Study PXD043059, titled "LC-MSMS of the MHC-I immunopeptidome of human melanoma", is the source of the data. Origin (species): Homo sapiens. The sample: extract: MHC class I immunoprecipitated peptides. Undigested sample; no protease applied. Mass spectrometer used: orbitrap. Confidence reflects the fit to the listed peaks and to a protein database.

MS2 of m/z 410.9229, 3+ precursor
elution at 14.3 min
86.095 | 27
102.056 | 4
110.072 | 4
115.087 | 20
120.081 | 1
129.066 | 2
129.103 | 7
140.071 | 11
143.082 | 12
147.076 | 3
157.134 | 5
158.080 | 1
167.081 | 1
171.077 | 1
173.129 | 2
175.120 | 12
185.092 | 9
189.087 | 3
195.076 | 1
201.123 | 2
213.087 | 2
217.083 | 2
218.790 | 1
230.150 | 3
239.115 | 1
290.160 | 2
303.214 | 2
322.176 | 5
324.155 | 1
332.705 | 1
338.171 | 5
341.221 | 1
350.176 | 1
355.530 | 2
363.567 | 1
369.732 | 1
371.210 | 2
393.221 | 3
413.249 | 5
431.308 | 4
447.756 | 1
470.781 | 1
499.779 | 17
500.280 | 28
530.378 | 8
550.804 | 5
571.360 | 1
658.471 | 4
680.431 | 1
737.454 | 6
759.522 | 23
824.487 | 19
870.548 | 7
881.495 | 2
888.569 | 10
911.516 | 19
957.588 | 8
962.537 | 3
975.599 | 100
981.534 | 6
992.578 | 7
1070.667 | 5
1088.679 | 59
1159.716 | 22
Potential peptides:
* AAISETKVKKR	0.99
Modified residues: none
Theoretical neutral mass: 1229.7456 Da
Share of listed intensity explained: 67%
Bonds covered: 10 of 10
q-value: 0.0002
Fragment annotation: imm. L/I (86.095) | imm. E (102.056) | a2 (115.087) | b2 (143.082) | int(IS-CO) (173.129) | y1 (175.120) | int(SE-CO) (189.087) | int(IS) (201.123) | int(SE) (217.083) | int(TK) (230.150) | y2 (303.214) | y9 3+ (363.567) | y3 (431.308) | y4 (530.378) | y10-H2O 2+ (571.360) | y5 (658.471) | y6 (759.522) | y7-H2O (870.548) | y7 (888.569) | b9-NH3 (911.516) | y8-H2O (957.588) | y8 (975.599) | y9-H2O (1070.667) | y9 (1088.679) | y10 (1159.716)